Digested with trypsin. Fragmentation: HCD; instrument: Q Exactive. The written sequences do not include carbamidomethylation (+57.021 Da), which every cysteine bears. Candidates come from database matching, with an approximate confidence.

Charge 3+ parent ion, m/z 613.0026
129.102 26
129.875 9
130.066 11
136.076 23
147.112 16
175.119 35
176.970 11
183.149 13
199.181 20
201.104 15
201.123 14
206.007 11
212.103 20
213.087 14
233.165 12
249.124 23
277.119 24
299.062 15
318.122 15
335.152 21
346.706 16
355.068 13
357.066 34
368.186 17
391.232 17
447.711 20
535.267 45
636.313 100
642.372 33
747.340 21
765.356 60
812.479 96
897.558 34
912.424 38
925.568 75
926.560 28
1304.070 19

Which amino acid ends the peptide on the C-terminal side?
Arginine, R.

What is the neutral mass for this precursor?
In daltons, 1835.986, from (m/z − 1.00728) × 3.

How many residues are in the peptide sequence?
The peptide has 15 residues.

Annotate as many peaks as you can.
175.12 y1, 335.15 y2, 535.27 y4, 636.31 y5, 765.36 y6, 912.42 y7, 642.37 b5, 812.48 b7, 925.57 b8, 318.12 y2-NH3, 747.34 y6-H2O, 447.71 y7-H2O^2+, 201.12 int. SL, 249.12 int. FE-CO, 277.12 int. FE

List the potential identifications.
#1 RPLQFLGLFETSLCR | near certain

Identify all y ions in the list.
y1, y2, y4, y5, y6 and y7.

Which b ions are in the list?
b5, b7 and b8.